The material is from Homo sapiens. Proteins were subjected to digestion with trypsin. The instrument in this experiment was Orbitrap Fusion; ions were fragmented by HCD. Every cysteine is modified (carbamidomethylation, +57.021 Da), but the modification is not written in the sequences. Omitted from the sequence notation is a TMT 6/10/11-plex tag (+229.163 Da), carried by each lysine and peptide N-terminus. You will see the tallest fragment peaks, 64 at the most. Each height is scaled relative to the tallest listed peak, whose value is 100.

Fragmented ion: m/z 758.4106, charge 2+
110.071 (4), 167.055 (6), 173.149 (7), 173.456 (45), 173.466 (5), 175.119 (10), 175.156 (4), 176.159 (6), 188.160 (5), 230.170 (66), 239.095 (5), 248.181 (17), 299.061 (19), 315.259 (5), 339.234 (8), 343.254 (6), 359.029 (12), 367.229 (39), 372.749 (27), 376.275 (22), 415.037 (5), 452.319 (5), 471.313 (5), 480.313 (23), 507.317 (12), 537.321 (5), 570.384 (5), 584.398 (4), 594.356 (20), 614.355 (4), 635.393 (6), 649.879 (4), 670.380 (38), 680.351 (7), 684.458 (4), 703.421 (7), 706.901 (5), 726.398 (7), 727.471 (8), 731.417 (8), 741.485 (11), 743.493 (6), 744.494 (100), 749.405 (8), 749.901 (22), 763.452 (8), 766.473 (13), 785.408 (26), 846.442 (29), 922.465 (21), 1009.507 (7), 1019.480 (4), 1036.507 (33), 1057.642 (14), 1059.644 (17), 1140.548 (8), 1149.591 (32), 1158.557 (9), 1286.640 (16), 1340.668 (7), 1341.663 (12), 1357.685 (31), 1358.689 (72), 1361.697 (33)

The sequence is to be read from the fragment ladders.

The precursor at m/z 758.4106 with charge 2+ has a neutral mass of 1514.807 Da.

y-ion series, C-terminus onward, starting at 19.018 (water plus a proton):
y1 376.275: +357.257 = K(+229.16)
y2 507.317: +131.042 = M
y3 670.380: +163.063 = Y
y4 785.408: +115.028 = D
y5 922.465: +137.057 = H
y6 1036.507: +114.042 = N
y7 1149.591: +113.084 = L/I
Delta (MH+ - last y): 366.22 = H with the terminal +229.16

The b-ion series, read from the N-terminus, with a start of 1.007 (one proton):
b1 367.229: +366.222 = H with the terminal +229.16
b2 480.313: +113.084 = L/I
b3 594.356: +114.043 = N
b4 731.417: +137.061 = H
b5 846.442: +115.025 = D
b6 1009.507: +163.065 = Y
b7 1140.548: +131.041 = M
What is left from the last b ion to MH+ less water: 357.26 = K(+229.16)

The spectrum is assigned to HLNHDYMK, calculated mass 1514.807 Da. The steps do not tell L from I, so the letters chosen there are not shown by the ladders.

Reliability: 0.99
Interpreted peaks:
* 110.071 = imm H
* 230.170 = intact tag
* 339.234 = a1+
* 367.229 = b1+
* 376.275 = y1+
* 452.319 = a2+
* 480.313 = b2+
* 507.317 = y2+
* 594.356 = b3+
* 670.380 = y3+
* 703.421 = a4+
* 731.417 = b4+
* 749.405 = p-H2O++
* 749.901 = p-NH3++
* 785.408 = y4+
* 846.442 = b5+
* 922.465 = y5+
* 1009.507 = b6+
* 1019.480 = y6-NH3+
* 1036.507 = y6+
* 1140.548 = b7+
* 1149.591 = y7+